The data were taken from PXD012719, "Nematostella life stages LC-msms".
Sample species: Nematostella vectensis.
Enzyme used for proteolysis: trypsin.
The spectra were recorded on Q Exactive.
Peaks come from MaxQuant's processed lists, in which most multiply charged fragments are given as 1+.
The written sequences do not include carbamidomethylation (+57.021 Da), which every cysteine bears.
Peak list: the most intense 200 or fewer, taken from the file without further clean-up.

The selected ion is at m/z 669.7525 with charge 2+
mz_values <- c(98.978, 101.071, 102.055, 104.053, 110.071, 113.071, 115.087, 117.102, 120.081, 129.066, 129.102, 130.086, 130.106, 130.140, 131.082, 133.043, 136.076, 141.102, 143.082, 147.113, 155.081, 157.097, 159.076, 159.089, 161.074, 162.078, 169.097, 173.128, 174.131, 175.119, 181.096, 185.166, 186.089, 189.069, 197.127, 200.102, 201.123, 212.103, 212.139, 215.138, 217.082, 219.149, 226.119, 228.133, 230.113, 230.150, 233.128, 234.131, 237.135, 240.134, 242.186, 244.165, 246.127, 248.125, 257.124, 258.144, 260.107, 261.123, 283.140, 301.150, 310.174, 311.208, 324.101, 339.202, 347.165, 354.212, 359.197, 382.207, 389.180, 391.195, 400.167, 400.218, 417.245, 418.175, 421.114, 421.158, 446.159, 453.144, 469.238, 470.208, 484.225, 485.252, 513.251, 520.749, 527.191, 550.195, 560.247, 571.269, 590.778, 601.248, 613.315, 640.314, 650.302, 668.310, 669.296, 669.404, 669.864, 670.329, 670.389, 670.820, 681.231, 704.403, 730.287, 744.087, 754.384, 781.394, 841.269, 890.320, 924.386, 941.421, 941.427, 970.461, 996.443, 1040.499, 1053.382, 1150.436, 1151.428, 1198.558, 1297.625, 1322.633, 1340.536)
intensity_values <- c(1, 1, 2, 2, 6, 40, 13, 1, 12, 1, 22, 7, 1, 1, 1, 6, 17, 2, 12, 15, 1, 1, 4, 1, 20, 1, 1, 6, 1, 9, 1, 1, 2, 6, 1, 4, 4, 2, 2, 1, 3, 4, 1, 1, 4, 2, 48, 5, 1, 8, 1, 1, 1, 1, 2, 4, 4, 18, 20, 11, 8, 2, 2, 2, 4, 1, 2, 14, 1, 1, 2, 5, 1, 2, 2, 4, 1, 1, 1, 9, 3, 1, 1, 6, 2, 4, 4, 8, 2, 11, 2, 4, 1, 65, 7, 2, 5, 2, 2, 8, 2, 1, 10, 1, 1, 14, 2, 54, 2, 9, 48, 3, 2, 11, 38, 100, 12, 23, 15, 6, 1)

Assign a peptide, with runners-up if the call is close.
GMPYCEMCYK - firm, 99%

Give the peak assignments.
y8 at 1150.436, y6 at 890.320, y7 at 1053.382, y1-H2O at 129.102, a2 at 161.074, imm Y at 136.076, y1 at 147.113, y4 at 601.248, y5 at 730.287, y3 at 470.208, y2 at 310.174, y1-NH3 at 130.086, imm C(cam) at 133.043, b2 at 189.069, internal-PYCE at 550.195, internal-PYCEM at 681.231, y7++ at 527.191, imm E at 102.055, imm M at 104.053, internal-PYCEMC at 841.269, a2 isotope at 162.078, internal-YCE at 453.144, y1-H2O isotope at 130.106